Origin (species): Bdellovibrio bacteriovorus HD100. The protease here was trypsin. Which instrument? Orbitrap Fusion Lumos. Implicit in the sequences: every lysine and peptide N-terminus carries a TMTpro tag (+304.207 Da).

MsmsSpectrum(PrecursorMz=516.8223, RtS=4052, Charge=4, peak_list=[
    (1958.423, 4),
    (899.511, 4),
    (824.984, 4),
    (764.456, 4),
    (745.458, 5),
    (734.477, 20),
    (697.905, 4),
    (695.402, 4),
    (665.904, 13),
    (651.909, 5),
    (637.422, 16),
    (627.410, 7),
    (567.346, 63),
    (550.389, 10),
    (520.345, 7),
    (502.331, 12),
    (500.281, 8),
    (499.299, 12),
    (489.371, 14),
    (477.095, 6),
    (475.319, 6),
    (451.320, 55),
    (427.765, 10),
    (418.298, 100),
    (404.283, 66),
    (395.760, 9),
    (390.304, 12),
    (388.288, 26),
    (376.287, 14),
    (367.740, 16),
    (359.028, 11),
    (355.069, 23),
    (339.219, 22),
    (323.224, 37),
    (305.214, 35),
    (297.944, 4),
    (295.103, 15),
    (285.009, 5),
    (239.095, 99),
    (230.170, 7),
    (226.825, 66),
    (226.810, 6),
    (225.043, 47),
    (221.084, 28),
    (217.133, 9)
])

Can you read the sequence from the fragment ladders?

The precursor m/z of 516.8223 at charge 4+ translates to a neutral mass of 2063.260 Da.

The y series goes from the C-terminus, and its starting value is water plus a proton (19.018):
y1 451.320: +432.302 = K(+304.21)
y2 550.389: +99.069 = V
y3 637.422: +87.033 = S
y4 734.477: +97.055 = P
Last y ion to whole peptide (MH+): 1329.79 = a stretch that the mass alone does not identify

b ions: N-terminus first, starting mass one proton (1.007):
b1 404.283: +403.276 = V with the terminal +304.21
b2 567.346: +163.063 = Y

Across the two ladders, b 567.346 to the complement of y 734.477: 763.45 = a stretch that the mass alone does not identify

Together the steps give VY[gap 763.45]PSVK, with each open stretch written as its mass.

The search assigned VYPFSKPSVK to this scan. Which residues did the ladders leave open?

763.45 = PFSK[TMTpro] (calculated 763.455)
Peptide mass: 2063.260 Da (calculated).

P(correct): 0.99
Ions assigned: cleaved tag 305.214 | y4²⁺ 367.740 | a1 376.287 | b1 404.283 | y1 451.320 | y2 550.389 | b2 567.346 | y6²⁺ 627.410 | y3 637.422 | b6²⁺ 665.904 | y4 734.477